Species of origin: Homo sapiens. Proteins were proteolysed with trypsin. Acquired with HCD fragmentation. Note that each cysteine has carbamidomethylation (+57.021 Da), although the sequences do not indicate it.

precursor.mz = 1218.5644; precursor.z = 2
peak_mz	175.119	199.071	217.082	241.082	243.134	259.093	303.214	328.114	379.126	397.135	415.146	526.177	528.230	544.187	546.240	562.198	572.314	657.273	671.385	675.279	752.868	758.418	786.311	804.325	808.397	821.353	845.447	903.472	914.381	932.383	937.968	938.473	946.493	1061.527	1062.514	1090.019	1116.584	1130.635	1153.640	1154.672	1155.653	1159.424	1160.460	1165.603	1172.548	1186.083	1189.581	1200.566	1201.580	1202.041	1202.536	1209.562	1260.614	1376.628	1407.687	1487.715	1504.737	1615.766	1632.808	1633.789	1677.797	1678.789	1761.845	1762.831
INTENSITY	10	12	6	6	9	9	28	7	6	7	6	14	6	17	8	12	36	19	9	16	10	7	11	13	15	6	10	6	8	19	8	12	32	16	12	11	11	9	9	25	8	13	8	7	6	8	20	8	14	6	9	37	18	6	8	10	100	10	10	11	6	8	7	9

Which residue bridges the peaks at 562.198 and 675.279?
Peak-to-peak difference 113.081; matches leucine or isoleucine (L/I), residue mass 113.084.

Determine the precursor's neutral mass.
Evaluating 2 × (m/z − 1.00728) gives 2435.114 Da.

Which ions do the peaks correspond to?
y2 +RK = 303.214 | y5 +GPD = 572.314 | y6 +V = 671.385 | y7 +S = 758.418 | y8 +S = 845.447 | y9 +T = 946.493 | y10 +D = 1061.527 | y11 +Q = 1189.581 | y12 +A = 1260.614 | y13 +F = 1407.687 | y14 +P = 1504.737 | y14++ = 752.868 | y15 +Q = 1632.808 | y16 +E = 1761.845 | y17++ +L = 937.968 | b2 +EE = 259.093 | b5 +SSE = 562.198 | b6 +L = 675.279 | b7 +E = 804.325 | b8 +Q = 932.383 | y11-NH3 = 1172.548 | y14-NH3 = 1487.715 | y15-NH3 = 1615.766 | y15-NH3++ = 808.397 | b2-H2O = 241.082 | b3-H2O = 328.114 | b4-H2O = 415.146 | b5-H2O = 544.187 | b6-H2O = 657.273 | b7-H2O = 786.311 | b8-H2O = 914.381 | prec-H2O++ = 1209.562 | int. ES-H2O = 199.071 | int. ES = 217.082 | int. EL = 243.134 | y17++ M+1 = 938.473

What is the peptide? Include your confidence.
EESSELEQPFAQDTSSVGPDRK [99%]

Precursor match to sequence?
+2.2 ppm, based on a calculated m/z of 1218.5617.